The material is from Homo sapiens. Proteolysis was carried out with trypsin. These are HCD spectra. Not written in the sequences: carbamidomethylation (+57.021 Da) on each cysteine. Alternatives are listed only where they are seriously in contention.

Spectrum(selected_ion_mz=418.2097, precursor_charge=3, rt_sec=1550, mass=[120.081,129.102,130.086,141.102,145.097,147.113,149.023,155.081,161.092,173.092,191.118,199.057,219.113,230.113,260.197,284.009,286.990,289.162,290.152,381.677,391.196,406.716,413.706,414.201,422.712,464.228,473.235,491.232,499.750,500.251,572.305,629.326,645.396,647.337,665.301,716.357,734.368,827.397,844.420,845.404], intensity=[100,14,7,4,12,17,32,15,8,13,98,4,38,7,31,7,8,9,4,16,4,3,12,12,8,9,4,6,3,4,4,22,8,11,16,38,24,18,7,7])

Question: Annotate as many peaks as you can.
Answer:
y(1) +K: 147.113
y(2) +L: 260.197
y(6): 647.337
y(7) +S: 734.368
b(2) +AF: 219.113
b(3) +A: 290.152
b(4) +T: 391.196
y(1)-H2O: 129.102
y(1)-NH3: 130.086
y(5)-H2O: 572.305
y(6)-H2O: 629.326
y(7)-H2O: 716.357
y(8)-H2O: 844.420
y(8)-NH3: 845.404
y(8)-H2O²⁺: 422.712
y(9)-H2O²⁺: 473.235
a(2): 191.118
int. AT-CO: 145.097
int. AT-H2O: 155.081
int. AT: 173.092
int. TQ: 230.113
imm F: 120.081

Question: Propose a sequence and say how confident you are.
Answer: AFATQSGSQDLK, probability 0.99

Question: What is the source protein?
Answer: Early growth response protein 1 (EGR1, P18146), residues 294 to 305.

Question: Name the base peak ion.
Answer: The annotation at m/z 120.081 is imm F, which stands for the immonium ion of phenylalanine.